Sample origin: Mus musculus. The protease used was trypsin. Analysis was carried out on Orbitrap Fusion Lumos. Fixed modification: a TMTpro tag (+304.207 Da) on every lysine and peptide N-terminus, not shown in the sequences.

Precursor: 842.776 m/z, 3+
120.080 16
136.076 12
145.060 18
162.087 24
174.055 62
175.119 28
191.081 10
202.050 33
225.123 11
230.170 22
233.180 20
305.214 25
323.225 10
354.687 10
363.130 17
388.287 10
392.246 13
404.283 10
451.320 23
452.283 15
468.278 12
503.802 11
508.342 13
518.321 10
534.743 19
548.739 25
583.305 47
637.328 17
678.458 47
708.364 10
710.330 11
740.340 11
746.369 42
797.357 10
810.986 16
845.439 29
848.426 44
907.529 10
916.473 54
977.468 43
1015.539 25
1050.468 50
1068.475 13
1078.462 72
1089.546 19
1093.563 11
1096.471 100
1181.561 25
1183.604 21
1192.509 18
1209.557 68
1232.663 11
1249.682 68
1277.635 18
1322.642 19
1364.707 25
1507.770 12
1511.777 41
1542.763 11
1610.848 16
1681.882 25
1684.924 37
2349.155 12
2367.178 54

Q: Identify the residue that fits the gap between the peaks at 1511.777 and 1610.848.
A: Gap of 99.071 observed, consistent with residue mass 99.068 for valine (V).

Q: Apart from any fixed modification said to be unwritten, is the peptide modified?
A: Yes (deamidation on N8).

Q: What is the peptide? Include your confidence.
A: YDYVAVFN(deam)GGEVNDAKR
Match confidence: confident

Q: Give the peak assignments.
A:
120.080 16 immonium F
136.076 12 immonium Y
145.060 18 unknown
162.087 24 unknown
174.055 62 unknown
175.119 28 y1
191.081 10 unknown
202.050 33 unknown
225.123 11 unknown
230.170 22 unknown
233.180 20 unknown
305.214 25 intact tag
323.225 10 unknown
354.687 10 unknown
363.130 17 unknown
388.287 10 unknown
392.246 13 unknown
404.283 10 unknown
451.320 23 unknown
452.283 15 unknown
468.278 12 b1
503.802 11 y6^2
508.342 13 unknown
518.321 10 unknown
534.743 19 unknown
548.739 25 unknown
583.305 47 b2
637.328 17 unknown
678.458 47 y3
708.364 10 unknown
710.330 11 unknown
740.340 11 unknown
746.369 42 b3
797.357 10 unknown
810.986 16 unknown
845.439 29 b4
848.426 44 unknown
907.529 10 y5
916.473 54 b5
977.468 43 unknown
1015.539 25 b6
1050.468 50 unknown
1068.475 13 unknown
1078.462 72 unknown
1089.546 19 unknown
1093.563 11 unknown
1096.471 100 unknown
1181.561 25 unknown
1183.604 21 unknown
1192.509 18 unknown
1209.557 68 unknown
1232.663 11 y9-NH3
1249.682 68 y9
1277.635 18 b8
1322.642 19 unknown
1364.707 25 y10
1507.770 12 unknown
1511.777 41 y11
1542.763 11 unknown
1610.848 16 y12
1681.882 25 y13
1684.924 37 unknown
2349.155 12 unknown
2367.178 54 unknown

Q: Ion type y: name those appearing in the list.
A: y1, y3, y5, y6, y9, y10, y11, y12 and y13.

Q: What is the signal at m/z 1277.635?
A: m/z 1277.635 is due to b8, that is, the first 8 residues (YDYVAVFN), charge 1+.

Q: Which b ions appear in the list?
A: b1, b2, b3, b4, b5, b6 and b8.